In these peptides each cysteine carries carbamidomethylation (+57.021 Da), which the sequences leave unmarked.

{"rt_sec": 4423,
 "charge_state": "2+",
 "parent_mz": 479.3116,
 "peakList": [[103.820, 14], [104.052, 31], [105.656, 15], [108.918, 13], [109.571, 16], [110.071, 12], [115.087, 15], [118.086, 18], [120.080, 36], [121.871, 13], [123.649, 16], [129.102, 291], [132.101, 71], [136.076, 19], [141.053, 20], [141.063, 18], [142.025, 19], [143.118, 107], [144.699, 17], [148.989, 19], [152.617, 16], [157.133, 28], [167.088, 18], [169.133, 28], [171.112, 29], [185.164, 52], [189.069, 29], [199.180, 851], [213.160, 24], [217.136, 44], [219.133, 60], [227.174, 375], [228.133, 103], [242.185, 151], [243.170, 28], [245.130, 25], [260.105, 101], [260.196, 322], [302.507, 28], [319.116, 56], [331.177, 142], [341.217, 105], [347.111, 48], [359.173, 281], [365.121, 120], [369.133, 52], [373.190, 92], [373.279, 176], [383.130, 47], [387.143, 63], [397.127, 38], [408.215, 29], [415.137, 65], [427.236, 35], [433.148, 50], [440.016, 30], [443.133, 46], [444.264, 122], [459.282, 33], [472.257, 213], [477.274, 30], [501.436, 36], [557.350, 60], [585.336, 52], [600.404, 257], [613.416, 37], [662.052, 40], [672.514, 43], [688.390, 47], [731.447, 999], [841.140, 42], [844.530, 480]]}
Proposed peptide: ILMGAVIKI - 99%
Calculated monoisotopic mass: 956.6093 Da; Mass error: -0.6 ppm; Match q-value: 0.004; Protein: Sodium/hydrogen exchanger 8 (SLC9A8, Q9Y2E8); Residues: 98-106; Measured neutral mass: 956.609 Da
Assignments:
104.052,Imm-M
132.101,y1
143.118,int AV-CO
171.112,int AV
185.164,int VI-CO
189.069,int MG
199.180,a2
213.160,int VI
217.136,int LM-CO
227.174,b2
228.133,int GAV
242.185,y2-H2O
243.170,y2-NH3
245.130,int LM
260.105,int MGA
260.196,y2
341.217,int GAVI
359.173,int MGAV
373.190,int LMGA
373.279,y3
585.336,b6
600.404,y6
731.447,y7
844.530,y8

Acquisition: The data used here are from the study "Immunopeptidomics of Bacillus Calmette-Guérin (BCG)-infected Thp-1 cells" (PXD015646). Recorded for this sample: organism: Homo sapiens infected with Mycobacterium bovis BCG; strain: THP-1; material: macrophage-like cells (PMA-differentiated); treatment: infection with BCG-GFP; extract: HLA class I-bound peptides (W6/32 immunoprecipitation); fraction: pooled odd HPLC fractions. These are peptides measured without any protease digest. The mass spectrometer was Orbitrap Fusion Lumos.